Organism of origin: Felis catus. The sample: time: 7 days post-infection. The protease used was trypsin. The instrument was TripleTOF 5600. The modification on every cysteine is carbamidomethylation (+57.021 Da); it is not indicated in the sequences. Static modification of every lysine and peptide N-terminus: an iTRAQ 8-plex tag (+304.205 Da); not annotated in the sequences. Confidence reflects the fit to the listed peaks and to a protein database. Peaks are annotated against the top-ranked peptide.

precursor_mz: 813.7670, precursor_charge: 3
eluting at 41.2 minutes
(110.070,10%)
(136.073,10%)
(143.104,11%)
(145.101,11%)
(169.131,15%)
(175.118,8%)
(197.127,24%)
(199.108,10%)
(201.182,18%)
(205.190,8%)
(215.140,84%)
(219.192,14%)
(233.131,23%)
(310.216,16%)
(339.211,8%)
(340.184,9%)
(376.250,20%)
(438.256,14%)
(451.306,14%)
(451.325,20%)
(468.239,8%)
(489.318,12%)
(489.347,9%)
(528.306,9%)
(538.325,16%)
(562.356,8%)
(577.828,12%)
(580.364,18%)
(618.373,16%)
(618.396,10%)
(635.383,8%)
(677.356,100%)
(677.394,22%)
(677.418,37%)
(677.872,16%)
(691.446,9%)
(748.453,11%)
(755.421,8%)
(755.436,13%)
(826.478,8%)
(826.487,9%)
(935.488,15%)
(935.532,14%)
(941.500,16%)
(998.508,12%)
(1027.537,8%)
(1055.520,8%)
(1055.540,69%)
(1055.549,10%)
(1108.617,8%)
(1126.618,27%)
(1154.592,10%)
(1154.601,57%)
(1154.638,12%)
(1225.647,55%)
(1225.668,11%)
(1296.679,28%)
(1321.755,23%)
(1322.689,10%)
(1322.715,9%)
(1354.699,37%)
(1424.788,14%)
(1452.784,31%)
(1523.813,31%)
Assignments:
110.070 → imm. H
197.127 → y2-H2O
215.140 → y2
376.250 → b1
618.373 → b3
677.356 → b12 2+
755.436 → b4
826.478 → b5
941.500 → b6
998.508 → b7
1055.540 → b8
1126.618 → a9
1154.601 → b9
1225.647 → b10
1296.679 → b11
1424.788 → a13
1452.784 → b13
1523.813 → b14
Suggested sequence: AIEHADGGVAAGVAVLDNPYPV
Confidence: 99%
Mods: only the fixed ones
Molecular formula: C102[13C]7H171N28[15N]O34
Precursor error: +1.8 ppm
Matched intensity: 50%
Protein match: Glutathione synthetase (GSS, A0ABI8A7W8)
Measured neutral mass: 2438.279 Da
Residues whose order the peaks leave open: I2-E3, V15-Y20, P21-V22